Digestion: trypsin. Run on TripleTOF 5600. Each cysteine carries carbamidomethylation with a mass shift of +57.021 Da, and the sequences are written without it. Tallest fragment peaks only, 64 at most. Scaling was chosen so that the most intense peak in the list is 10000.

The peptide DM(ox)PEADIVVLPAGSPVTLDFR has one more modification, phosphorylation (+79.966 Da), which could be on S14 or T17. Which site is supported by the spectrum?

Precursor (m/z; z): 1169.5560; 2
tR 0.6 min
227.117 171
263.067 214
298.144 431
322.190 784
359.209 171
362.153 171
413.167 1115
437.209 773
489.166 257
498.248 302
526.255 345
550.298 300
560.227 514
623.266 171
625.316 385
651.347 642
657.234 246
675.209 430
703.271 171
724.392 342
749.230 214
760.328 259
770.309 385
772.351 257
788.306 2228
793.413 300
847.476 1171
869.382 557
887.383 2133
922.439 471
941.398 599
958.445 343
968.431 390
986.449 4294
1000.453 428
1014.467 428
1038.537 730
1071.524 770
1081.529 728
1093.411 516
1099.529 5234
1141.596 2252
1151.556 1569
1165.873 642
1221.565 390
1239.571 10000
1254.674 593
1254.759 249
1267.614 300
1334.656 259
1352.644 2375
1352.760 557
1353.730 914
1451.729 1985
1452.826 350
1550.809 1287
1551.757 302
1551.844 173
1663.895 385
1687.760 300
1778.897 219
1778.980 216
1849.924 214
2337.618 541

Placement on S14 fits y5 at 651.347, y7 at 847.476 and b16 at 1687.760; placement on T17 does not. It is on S14, making the peptide DM(ox)PEADIVVLPAGS(ph)PVTLDFR.

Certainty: 0.99
Assigned peaks:
322.190  y2
437.209  y3
550.298  y4
651.347  y5
847.476  y7
1014.467  y8
1239.571  y11
1352.644  y12
1451.729  y13
1550.809  y14
1663.895  y15
1778.897  y16
1849.924  y17
1038.537  y19^2
263.067  b2
489.166  b4
788.306  b7
887.383  b8
986.449  b9
1099.529  b10
1267.614  b12
1687.760  b16
1141.596  y11-H3PO4
1221.565  y11-H2O
1254.674  y12-H3PO4
1334.656  y12-H2O
1353.730  y13-H3PO4
1452.826  y14-H3PO4
770.309  b7-H2O
869.382  b8-H2O
968.431  b9-H2O
1081.529  b10-H2O
413.167  int. PEAD
625.316  int. PEADIV